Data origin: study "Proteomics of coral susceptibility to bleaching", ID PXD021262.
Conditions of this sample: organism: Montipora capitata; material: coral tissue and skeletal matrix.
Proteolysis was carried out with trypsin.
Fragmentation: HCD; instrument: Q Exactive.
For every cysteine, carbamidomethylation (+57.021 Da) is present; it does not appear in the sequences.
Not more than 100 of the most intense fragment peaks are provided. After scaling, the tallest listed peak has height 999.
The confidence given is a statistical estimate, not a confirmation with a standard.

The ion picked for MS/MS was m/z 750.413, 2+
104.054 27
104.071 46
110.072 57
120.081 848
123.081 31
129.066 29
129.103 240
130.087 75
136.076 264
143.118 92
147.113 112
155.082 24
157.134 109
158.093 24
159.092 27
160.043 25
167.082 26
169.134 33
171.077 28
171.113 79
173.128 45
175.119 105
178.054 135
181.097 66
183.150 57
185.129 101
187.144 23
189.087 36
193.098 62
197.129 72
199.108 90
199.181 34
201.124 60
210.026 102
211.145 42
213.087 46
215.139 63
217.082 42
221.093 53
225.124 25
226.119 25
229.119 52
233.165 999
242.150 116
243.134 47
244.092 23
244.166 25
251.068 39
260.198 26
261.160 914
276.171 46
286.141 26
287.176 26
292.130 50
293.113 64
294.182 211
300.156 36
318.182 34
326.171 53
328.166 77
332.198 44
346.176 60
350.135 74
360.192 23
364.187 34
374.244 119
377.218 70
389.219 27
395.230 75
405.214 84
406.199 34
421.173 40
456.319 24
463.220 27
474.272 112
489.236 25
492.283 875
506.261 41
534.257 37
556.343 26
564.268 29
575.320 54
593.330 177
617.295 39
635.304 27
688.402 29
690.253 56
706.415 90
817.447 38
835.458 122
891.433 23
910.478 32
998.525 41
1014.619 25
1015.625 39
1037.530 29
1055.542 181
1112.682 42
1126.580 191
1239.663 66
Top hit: LFLAGYELTPTFK
Assignment confidence: very strong
Lower-ranked matches: -
Calculated monoisotopic mass: 1498.8072 Da
Matched intensity: 79%
Bond coverage: 11 of 12
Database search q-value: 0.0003
Measured neutral mass: 1498.811 Da
Order taken from the database: L1-F2
Fragment annotation:
120.081: imm(F)
129.066: internal-AG
129.103: y1-H2O
130.087: y1-NH3
136.076: imm(Y)
147.113: y1
157.134: internal-LA-CO
171.113: internal-TP-CO
181.097: internal-TP-H2O
185.129: internal-LA
187.144: internal-LT-CO
193.098: internal-GY-CO
197.129: internal-LT-H2O
199.108: internal-TP
215.139: internal-LT
221.093: internal-GY
225.124: internal-EL-H2O
233.165: a2
242.150: internal-LAG
243.134: internal-EL
261.160: b2
276.171: y2-H2O
292.130: internal-AGY
293.113: internal-YE
294.182: y2
300.156: internal-TPT
328.166: internal-PTF-H2O
332.198: internal-FLA
346.176: internal-PTF
350.135: internal-GYE
374.244: b3
377.218: y3-H2O
389.219: internal-FLAG
395.230: y3
405.214: internal-LAGY
406.199: internal-YEL
421.173: internal-AGYE
463.220: internal-GYEL
474.272: y4-H2O
492.283: y4
575.320: y5-H2O
593.330: y5
688.402: y6-H2O
706.415: y6
817.447: y7-H2O
835.458: y7
998.525: y8
1037.530: y9-H2O
1055.542: y9
1126.580: y10
1239.663: y11